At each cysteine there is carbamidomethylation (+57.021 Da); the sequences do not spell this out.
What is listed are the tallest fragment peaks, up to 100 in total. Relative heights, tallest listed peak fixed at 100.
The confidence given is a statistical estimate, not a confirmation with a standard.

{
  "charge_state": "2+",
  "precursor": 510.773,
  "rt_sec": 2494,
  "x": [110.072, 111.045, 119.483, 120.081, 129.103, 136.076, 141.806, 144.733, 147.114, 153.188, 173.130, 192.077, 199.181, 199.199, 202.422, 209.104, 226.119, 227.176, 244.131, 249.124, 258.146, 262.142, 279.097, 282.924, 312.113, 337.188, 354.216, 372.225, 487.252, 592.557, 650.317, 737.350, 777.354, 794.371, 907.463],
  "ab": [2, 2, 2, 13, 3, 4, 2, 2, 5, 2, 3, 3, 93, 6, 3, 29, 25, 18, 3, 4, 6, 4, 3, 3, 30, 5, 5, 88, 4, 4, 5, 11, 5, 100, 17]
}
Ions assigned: y(1) +K at 147.11, y(3) +PQ at 372.23, y(4) +D at 487.25, y(4) 2+ at 244.13, y(5) +Y at 650.32, y(6) +S at 737.35, y(7) +G at 794.37, y(8) +L at 907.46, b(2) +LL at 227.18, y(1)-H2O at 129.10, y(2)-NH3 at 258.15, y(3)-H2O at 354.22, a(2) at 199.18, int. PQ at 226.12, int. YD at 279.10, imm. Y at 136.08
Candidates:
1. LLGSYDPQK, almost certain
Mods: none
Calculated mass: 1019.5288 Da
From protein: Low molecular weight phosphotyrosine protein phosphatase (ACP1, P24666)
Position in protein: 116-124
Species: Homo sapiens
Observed mass: 1019.531 Da
Residues whose order the peaks leave open: P7-Q8

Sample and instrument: The sample is from Homo sapiens. Fragmentation by HCD.